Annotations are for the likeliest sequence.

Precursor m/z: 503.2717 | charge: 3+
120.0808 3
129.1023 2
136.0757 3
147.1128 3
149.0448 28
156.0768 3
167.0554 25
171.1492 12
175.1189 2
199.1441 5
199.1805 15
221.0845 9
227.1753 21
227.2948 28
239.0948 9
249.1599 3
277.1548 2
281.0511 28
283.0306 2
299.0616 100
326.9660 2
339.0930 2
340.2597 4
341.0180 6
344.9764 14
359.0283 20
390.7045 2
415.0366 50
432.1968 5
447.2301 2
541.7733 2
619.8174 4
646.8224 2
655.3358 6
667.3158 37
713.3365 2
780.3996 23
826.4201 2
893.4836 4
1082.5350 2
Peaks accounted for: [(156.08, "y1"), (713.34, "y5"), (826.42, "y6"), (1082.54, "y9"), (541.77, "y9^2+"), (619.82, "y11^2+"), (655.34, "y12^2+"), (199.14, "b2"), (646.82, "y12-NH3^2+"), (171.15, "a2"), (136.08, "imm(Y)")]
Leading candidate: VVAGVANALAHK(+58.01)YH (prob. 0.30)

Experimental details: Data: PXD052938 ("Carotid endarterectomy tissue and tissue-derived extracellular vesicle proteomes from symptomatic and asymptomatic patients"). Sample origin: Homo sapiens. Protease used: trypsin. Spectra from Orbitrap Exploris 480, fragmentation method HCD.